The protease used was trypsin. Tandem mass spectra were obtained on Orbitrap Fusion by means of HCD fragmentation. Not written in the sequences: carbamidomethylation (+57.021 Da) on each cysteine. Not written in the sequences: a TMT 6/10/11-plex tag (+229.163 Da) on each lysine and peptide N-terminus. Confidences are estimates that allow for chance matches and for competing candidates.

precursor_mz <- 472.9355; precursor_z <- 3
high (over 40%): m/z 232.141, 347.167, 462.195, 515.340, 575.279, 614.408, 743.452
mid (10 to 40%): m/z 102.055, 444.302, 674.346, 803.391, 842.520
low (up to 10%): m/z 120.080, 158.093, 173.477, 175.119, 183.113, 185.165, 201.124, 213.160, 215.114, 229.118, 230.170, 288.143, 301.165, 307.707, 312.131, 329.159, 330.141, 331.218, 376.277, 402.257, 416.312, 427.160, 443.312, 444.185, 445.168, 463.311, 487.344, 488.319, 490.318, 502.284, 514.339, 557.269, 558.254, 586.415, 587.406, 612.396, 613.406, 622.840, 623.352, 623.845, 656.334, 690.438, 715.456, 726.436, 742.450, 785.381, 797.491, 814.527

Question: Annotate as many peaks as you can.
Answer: 175.12 is y1 +R | 232.14 is y2 +G | 347.17 is y3 +N(deam) | 462.20 is y4 +D | 575.28 is y5 +L | 288.14 is y5^2 | 674.35 is y6 +V | 803.39 is y7 +E | 331.22 is b1 +T | 444.30 is b2 +I | 515.34 is b3 +A | 614.41 is b4 +V | 743.45 is b5 +E | 842.52 is b6 +V | 158.09 is y1-17 | 215.11 is y2-17 | 329.16 is y3-18 | 330.14 is y3-17 | 444.19 is y4-18 | 445.17 is y4-17 | 557.27 is y5-18 | 558.25 is y5-17 | 656.33 is y6-18 | 785.38 is y7-18 | 416.31 is a2 | 487.34 is a3 | 586.42 is a4 | 715.46 is a5 | 814.53 is a6 | 185.17 is VL-28 internal | 201.12 is VE-28 internal | 213.16 is VL internal | 229.12 is VE internal | 102.06 is immonium E | 230.17 is cleaved tag

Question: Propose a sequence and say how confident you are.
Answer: TIAVEVLDN(deam)GR (0.99)